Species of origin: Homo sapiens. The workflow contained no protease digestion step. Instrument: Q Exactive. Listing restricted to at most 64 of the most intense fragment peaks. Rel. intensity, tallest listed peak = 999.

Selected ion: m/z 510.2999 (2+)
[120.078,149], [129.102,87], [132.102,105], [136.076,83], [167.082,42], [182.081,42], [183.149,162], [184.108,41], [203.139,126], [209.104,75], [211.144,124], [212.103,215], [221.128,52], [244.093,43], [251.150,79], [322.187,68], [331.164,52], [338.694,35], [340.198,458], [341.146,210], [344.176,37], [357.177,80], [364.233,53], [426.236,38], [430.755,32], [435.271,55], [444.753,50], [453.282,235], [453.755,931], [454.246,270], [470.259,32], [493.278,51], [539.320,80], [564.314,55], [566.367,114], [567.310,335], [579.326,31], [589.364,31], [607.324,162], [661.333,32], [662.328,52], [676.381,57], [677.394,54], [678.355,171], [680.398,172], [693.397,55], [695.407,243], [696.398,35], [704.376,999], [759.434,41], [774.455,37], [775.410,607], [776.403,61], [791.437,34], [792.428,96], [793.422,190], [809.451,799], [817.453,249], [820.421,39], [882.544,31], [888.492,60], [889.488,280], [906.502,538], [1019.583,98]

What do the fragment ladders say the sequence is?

The precursor sits at m/z 510.2999 with charge 2+, so the neutral mass is 1018.585 Da.

Here is the y series, read from the C-terminus and starting from water plus a proton (19.018):
y1 132.102: +113.084 = L/I
y2 203.139: +71.037 = A
y3 340.198: +137.059 = H
y4 453.282: +113.084 = L/I
y5 566.367: +113.085 = L/I
y6 695.407: +129.040 = E
y7 809.451: +114.044 = N
y8 906.502: +97.051 = P
Going from the last y ion to the whole peptide (MH+): 113.09 = L/I

We read the b series from the N-terminus, starting from a proton (1.007):
b2 211.144: +210.137 = a gap that fits L/I + P (order open)
b(n) 567.310: +356.166 = a stretch of undetermined residues
b(n) 680.398: +113.088 = L/I
b(n) 817.453: +137.055 = H
b(n) 888.492: +71.039 = A
MH+ less water exceeds the last b ion by 113.09, corresponding to L/I

The matching sequence is IPNEIIHAL, which has a calculated mass of 1018.581 Da. These steps cannot tell L from I.

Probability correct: 99%
Marked peaks: 132.10: y1, 183.15: a2, 184.11: internal PN-CO, 203.14: y2, 209.10: internal HA, 211.14: b2, 212.10: internal PN, 244.09: internal NE, 251.15: internal IH, 322.19: y3-H2O, 340.20: y3, 341.15: internal PNE, 357.18: internal NEI, 364.23: internal IIH, 435.27: y4-H2O, 444.75: b8++, 453.28: y4, 453.76: y8++, 470.26: internal NEII, 493.28: internal EIIH, 539.32: a5, 566.37: y5, 567.31: b5, 677.39: y6-H2O, 680.40: b6, 695.41: y6, 704.38: internal PNEIIH, 791.44: y7-H2O, 792.43: y7-NH3, 809.45: y7, 817.45: b7, 888.49: b8, 906.50: y8, 1019.58: precursor